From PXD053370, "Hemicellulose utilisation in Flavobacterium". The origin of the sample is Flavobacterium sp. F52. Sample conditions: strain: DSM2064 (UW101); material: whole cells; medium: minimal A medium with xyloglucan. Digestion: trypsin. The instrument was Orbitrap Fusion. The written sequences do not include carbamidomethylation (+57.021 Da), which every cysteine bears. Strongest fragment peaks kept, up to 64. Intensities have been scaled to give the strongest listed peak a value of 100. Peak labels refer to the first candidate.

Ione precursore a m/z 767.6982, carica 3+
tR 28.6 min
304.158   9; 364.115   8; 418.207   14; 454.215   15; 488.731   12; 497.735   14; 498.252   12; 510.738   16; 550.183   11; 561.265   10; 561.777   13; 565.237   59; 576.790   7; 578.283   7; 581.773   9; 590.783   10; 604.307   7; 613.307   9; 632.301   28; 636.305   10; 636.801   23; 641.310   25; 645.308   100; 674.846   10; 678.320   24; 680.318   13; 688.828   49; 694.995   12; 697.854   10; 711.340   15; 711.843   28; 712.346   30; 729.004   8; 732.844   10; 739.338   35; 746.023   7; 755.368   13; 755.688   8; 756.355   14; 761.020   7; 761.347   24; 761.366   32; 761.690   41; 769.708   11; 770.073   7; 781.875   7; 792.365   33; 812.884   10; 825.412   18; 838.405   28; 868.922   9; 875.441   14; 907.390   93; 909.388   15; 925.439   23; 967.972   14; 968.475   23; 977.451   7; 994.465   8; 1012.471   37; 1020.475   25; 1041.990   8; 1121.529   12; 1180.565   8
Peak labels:
304.158	y(2) +ER
418.207	y(3) +N
565.237	y(4) +M(ox)
678.320	y(5) +I
792.365	y(6) +N
907.390	y(7) +D
1020.475	y(8) +I
510.738	y(8) 2+
1121.529	y(9) +T
561.265	y(9) 2+
645.308	y(11) 2+ +PA
688.828	y(12) 2+ +S
781.875	y(14) 2+ +VS
739.338	b(6)
838.405	b(7) +V
925.439	b(8) +S
1012.471	b(9) +S
1180.565	b(11) +PA
590.783	b(11) 2+
641.310	b(12) 2+ +T
697.854	b(13) 2+ +I
755.368	b(14) 2+ +D
868.922	b(16) 2+ +NI
613.307	y(11)-CH4SO 2+
636.305	y(11)-H2O 2+
636.801	y(11)-NH3 2+
680.318	y(12)-NH3 2+
454.215	b(8)-H2O 2+
994.465	b(9)-H2O
497.735	b(9)-H2O 2+
581.773	b(11)-H2O 2+
632.301	b(12)-H2O 2+
711.340	a(6)
761.690	prec-H2O 3+
498.252	internal PATID
Peptide matches:
#1 AYKDNFVSSPATIDNIM(ox)NER (firm, 99%)
PTMs: oxidation on M17; Monoisotopic mass: 2300.0743 Da; Mass error: -0.7 ppm; Explained intensity: 69%; Bond coverage: 12 of 19; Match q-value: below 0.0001; Observed mass: 2300.073 Da; Residues whose order the peaks leave open: A1-F6, P10-A11, E19-R20